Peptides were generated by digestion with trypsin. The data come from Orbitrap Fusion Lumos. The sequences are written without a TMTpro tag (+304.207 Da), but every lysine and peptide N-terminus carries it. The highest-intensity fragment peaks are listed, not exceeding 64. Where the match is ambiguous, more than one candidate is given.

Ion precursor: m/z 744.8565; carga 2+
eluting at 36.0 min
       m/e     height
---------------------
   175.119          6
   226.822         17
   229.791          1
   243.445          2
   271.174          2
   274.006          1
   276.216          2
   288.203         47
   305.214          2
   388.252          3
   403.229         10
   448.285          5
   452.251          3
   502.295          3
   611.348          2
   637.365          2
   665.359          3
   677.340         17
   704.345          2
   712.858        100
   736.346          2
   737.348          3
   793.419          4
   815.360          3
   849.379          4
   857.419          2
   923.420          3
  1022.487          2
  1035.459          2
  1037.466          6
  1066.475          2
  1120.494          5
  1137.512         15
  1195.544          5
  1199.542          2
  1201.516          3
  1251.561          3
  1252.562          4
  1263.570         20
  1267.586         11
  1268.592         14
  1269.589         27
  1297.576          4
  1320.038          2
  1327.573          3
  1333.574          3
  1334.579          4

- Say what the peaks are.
  175.119 [y1], 288.203 [y2], 403.229 [y3], 923.420 [y7], 1037.466 [y8], 452.251 [b1], 857.419 [b4], 1201.516 [b7], 271.174 [y2-17], 502.295 [b2-64], 665.359 [b3-64], 793.419 [b4-64], 1022.487 [b6-64], 1137.512 [b7-64], 1297.576 [b8-17], 712.858 [parent-64^2+], 736.346 [parent-17^2+], 305.214 [intact tag]

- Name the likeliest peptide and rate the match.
  M[Oxidation]NYQNDDLR
Chance of being right: 0.99

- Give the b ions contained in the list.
  b1, b4 and b7.

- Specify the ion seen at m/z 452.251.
  You are looking at b1 at m/z 452.251, which corresponds to the first residue (M), charge 1+.

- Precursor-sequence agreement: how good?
  Since the calculated m/z is 744.8572, the error works out to -1.0 ppm.

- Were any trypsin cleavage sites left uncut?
  None were missed.